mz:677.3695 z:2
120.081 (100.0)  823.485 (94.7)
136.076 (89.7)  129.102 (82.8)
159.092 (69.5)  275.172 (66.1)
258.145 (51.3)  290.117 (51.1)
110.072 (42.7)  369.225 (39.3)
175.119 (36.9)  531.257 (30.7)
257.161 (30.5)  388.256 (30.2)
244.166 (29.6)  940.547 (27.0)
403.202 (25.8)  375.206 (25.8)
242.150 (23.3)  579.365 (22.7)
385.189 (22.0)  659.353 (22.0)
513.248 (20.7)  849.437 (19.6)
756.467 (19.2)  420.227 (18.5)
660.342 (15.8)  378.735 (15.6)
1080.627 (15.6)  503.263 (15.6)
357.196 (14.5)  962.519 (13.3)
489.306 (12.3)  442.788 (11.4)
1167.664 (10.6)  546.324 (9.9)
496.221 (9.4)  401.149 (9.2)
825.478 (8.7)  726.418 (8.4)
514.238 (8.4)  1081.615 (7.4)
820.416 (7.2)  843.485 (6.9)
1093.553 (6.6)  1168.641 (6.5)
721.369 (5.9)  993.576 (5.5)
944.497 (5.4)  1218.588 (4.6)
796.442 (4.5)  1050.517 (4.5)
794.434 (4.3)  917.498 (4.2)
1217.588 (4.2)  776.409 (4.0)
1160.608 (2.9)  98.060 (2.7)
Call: WSSGLPFPIPPR
Reliability: firm
Mods: none; Elemental formula: C66H96N16O15; Error: +0.3 ppm; Explained intensity: 38%; Backbone bonds with an ion: 8 of 11; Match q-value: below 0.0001; From protein: Nuclear receptor corepressor 2 (Ncor2, Q9WU42); Precursor neutral mass: 1352.724 Da; Stretches of unproven order: G4-L5, P8-I9
Explained peaks: {"F immonium": 120.081, "W immonium": 159.092, "y1": 175.119, "int. SGL": 258.145, "y3": 369.225, "a5": 503.263, "b5-H2O": 513.248, "b5": 531.257, "y5": 579.365, "y6": 726.418, "y7": 823.485, "y9": 993.576, "y10": 1080.627, "y11": 1167.664}

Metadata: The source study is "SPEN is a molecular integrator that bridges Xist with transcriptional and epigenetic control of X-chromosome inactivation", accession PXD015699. Organism of origin: Mus musculus. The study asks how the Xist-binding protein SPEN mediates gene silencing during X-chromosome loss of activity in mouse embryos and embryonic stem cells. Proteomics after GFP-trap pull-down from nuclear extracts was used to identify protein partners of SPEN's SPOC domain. Recorded for this sample: material: nuclear extract; extract: GFP-trap immunoprecipitate. For digestion, trypsin was used. Data were collected with HCD fragmentation on Q Exactive HF-X.